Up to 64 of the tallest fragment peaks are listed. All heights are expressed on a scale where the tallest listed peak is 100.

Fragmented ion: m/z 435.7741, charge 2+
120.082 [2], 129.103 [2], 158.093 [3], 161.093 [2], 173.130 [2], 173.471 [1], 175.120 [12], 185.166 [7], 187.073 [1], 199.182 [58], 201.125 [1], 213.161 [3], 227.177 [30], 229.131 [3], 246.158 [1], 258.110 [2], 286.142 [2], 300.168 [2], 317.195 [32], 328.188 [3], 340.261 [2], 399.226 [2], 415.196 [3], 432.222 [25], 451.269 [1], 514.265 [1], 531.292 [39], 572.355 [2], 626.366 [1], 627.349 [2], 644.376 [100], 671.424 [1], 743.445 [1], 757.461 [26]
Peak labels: 175.120 (y1), 246.158 (y2), 317.195 (y3), 432.222 (y4), 531.292 (y5), 644.376 (y6), 757.461 (y7), 227.177 (b2), 340.261 (b3), 158.093 (y1-NH3), 229.131 (y2-NH3), 300.168 (y3-NH3), 415.196 (y4-NH3), 514.265 (y5-NH3), 626.366 (y6-H2O), 627.349 (y6-NH3), 199.182 (a2), 185.166 (int LV-CO), 187.073 (int DA), 213.161 (int LV), 258.110 (int DAA), 286.142 (int VDA), 328.188 (int LVD), 399.226 (int LVDA)
Putative IDs:
#1 ILLVDAAR: 0.99
Chemical formula: C39H71N11O11 | Share of listed intensity explained: 96% | Protein match: Arginine--tRNA ligase (argS, Q1Q3W3) | Position in protein: 540-547 | Species: Kuenenia stuttgartiensis | Observed mass: 869.534 Da | Stretches of unproven order: none

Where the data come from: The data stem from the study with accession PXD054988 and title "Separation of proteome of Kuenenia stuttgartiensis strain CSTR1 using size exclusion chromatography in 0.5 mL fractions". This sample is of Candidatus Kuenenia stuttgartensis origin. Sample details: run type: fraction series; strain: CSTR1; material: cell extract; extract: size exclusion fraction F17 (0.5 mL); fraction: F17. The digestion used trypsin. The measurements used Orbitrap Fusion as the mass spectrometer and HCD for fragmentation.